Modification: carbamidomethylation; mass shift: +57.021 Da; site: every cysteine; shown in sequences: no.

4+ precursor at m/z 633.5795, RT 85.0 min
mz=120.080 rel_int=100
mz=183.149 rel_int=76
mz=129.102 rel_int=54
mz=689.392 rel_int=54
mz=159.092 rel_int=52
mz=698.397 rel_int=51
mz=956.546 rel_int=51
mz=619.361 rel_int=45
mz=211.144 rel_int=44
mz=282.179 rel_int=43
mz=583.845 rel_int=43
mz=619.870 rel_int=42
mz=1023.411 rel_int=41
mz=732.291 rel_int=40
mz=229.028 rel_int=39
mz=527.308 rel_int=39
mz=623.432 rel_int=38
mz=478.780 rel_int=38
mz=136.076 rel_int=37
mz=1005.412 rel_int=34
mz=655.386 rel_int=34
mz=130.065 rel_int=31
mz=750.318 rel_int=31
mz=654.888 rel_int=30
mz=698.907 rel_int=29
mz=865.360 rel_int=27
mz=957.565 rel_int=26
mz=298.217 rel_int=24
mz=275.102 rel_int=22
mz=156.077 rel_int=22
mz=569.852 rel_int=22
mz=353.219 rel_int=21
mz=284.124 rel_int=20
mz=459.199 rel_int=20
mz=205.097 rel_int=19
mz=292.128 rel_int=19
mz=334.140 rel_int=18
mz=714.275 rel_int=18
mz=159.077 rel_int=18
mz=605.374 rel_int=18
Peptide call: KKGPLVFGEPIAASLGTDGTHYWS
Conf.: very high, 99%
Also possible: none found
Precursor error: +1.3 ppm | Intensity explained: 77% | Cleavages seen: 12 of 23 | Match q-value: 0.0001 | Protein: Dihydropyrimidinase-related protein 1 (CRMP1, Q14194) | Residues: 269-292 | Species: Homo sapiens | Neutral mass: 2530.289 Da
Fragment annotation: [(292.128, "y2 +WS"), (750.318, "y6"), (865.360, "y7 +D"), (1023.411, "y9 +GT"), (129.102, "b2++ +KK"), (623.432, "b6"), (956.546, "b9 +FGE"), (478.780, "b9++"), (527.308, "b10++ +P"), (583.845, "b11++ +I"), (619.361, "b12++ +A"), (654.888, "b13++ +A"), (698.397, "b14++ +S"), (1005.412, "y9-H2O"), (689.392, "b14-H2O++"), (159.077, "int(AS)"), (183.149, "int(PL-CO)"), (205.097, "int(FG)"), (211.144, "int(PL)"), (282.179, "int(PIA)"), (284.124, "int(GEP)"), (334.140, "int(FGE)"), (353.219, "int(PIAA)"), (459.199, "int(GTHY)"), (120.080, "imm(F)"), (136.076, "imm(Y)"), (159.092, "imm(W)"), (655.386, "b13++ iso1")]

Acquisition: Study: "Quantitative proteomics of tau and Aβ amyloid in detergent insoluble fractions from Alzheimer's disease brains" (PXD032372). Material from Homo sapiens was analysed. Conditions of this sample: material: frontal cortex; clinical group: Alzheimer's disease. Peptides were produced with Lys-N as the protease. Instrument = Orbitrap Eclipse; fragmentation = HCD.